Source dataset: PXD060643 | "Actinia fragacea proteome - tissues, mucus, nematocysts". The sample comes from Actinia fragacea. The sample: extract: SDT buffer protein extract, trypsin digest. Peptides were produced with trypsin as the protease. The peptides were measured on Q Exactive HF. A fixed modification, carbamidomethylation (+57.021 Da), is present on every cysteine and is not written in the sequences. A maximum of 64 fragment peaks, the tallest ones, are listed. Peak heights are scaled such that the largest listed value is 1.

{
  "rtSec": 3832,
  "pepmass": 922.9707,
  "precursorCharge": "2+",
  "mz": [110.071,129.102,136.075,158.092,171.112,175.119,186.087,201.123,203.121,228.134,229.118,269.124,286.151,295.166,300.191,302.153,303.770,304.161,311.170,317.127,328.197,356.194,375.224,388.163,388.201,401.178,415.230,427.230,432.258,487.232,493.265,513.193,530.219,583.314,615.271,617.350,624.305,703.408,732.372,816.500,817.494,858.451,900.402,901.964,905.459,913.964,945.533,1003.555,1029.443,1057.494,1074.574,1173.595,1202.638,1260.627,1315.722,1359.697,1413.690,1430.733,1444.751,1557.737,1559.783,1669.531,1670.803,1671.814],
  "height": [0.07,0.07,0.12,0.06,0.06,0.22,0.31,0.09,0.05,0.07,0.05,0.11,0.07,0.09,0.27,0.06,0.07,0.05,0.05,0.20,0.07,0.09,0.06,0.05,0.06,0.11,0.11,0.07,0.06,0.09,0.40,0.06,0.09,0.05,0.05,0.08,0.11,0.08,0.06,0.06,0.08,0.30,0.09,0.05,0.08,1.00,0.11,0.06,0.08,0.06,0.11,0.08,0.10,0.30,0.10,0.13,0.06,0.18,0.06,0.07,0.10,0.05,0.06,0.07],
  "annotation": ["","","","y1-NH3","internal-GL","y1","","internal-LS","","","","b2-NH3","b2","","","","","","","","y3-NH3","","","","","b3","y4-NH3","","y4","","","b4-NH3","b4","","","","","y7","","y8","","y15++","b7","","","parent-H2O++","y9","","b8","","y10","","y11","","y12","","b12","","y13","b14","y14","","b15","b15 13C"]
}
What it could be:
#1 ERDELQEELSAISGLR, 99%
Mods: none
Chemical formula: C76H129N23O30
Mass error: -0.4 ppm
Cleavages seen: 12 of 15
Order taken from the database: S10-I12, S13-G14